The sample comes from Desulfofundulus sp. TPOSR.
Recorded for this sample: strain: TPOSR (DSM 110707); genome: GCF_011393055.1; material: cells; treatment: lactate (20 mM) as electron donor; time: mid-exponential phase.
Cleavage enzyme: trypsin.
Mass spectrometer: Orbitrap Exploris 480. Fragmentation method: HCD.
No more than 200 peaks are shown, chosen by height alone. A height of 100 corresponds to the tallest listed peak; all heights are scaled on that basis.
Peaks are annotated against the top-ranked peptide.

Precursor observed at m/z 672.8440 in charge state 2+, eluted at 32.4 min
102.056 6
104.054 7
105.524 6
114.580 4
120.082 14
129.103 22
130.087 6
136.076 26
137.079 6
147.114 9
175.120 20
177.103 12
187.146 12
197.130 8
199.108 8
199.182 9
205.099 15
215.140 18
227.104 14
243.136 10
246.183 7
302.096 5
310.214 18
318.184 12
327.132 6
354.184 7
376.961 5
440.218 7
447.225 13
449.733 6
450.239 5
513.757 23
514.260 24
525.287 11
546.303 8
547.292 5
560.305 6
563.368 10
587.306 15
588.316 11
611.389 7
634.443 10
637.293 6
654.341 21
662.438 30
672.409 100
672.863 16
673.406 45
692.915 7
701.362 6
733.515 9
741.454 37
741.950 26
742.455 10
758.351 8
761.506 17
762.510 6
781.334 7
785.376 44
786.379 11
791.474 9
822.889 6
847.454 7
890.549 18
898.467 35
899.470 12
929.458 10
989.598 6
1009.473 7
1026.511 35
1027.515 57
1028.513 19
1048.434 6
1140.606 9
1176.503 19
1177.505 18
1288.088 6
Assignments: 175.120 y1 +R | 525.287 y4 +NVH | 654.341 y5 +E | 785.376 y6 +M | 898.467 y7 +I | 449.733 y7(2+) | 1027.515 y8 +E | 514.260 y8(2+) | 1140.606 y9 +I | 205.099 b2 +GF | 318.184 b3 +I | 447.225 b4 +E | 560.305 b5 +I | 637.293 y5-NH3 | 1009.473 y8-H2O | 177.103 a2 | 102.056 immonium E | 104.054 immonium M | 120.082 immonium F | 786.379 y6 13C | 899.470 y7 13C | 1028.513 y8 13C
Best candidate: GFIEIMENVHR, very strong
Modifications: none
Theoretical neutral mass: 1343.6656 Da
Precursor error: +5.8 ppm
Explained intensity: 32%
Backbone bonds with an ion: 7 of 10
Order not fixed by the main ion series: G1-F2, N8-H10